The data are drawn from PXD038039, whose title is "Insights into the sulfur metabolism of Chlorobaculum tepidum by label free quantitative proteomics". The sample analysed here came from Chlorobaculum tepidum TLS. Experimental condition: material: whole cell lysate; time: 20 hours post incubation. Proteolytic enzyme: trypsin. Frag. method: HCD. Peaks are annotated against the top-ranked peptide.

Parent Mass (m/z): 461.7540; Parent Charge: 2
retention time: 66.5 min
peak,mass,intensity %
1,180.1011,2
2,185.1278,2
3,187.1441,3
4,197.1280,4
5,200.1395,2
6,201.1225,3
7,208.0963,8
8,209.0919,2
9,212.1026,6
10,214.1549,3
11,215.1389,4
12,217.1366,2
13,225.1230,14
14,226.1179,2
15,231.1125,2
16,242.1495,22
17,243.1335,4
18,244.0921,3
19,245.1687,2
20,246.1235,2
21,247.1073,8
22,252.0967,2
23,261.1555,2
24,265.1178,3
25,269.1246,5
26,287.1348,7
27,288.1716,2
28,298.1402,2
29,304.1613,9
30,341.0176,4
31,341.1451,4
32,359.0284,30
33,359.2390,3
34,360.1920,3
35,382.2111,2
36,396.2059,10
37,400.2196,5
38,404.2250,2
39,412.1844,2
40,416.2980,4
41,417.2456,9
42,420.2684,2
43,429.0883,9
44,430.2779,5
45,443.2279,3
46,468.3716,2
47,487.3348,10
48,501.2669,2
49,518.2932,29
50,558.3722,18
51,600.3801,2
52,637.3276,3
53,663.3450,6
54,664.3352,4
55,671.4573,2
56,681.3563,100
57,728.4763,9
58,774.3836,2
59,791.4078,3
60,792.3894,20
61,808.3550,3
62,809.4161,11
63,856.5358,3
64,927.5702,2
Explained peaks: 304.1613 y2 | 417.2456 y3 | 518.2932 y4 | 681.3563 y5 | 809.4161 y6 | 242.1495 b2 | 287.1348 y2-17 | 400.2196 y3-17 | 501.2669 y4-17 | 663.3450 y5-18 | 664.3352 y5-17 | 791.4078 y6-18 | 792.3894 y6-17 | 396.2059 y6-18(2+) | 225.1230 b2-17 | 214.1549 a2 | 187.1441 int(TI-28) | 197.1280 int(TI-18) | 215.1389 int(TI) | 243.1335 int(IE) | 247.1073 int(YT-18) | 265.1178 int(YT)
Candidates:
1. LQYTIER: very high, 99%
Elemental formula: C41H67N11O13 | Calculated monoisotopic mass: 921.4920 Da | Explained intensity: 61% | Backbone bonds with an ion: 5 of 6 | From protein: Zinc metalloprotease (CT0124, Q8KG44) | Location: 184-190 | Taxon: Chlorobaculum tepidum | Order taken from the database: E6-R7
Likely interfering peptide: GGPNEAQGLAAIRK, 3+, precursor 461.26. Ions: 212.1026 b3 | 416.2980 y3 | 487.3348 y4 | 558.3722 y5 | 671.4573 y6 | 728.4763 y7 | 856.5358 y8 | 927.5702 y9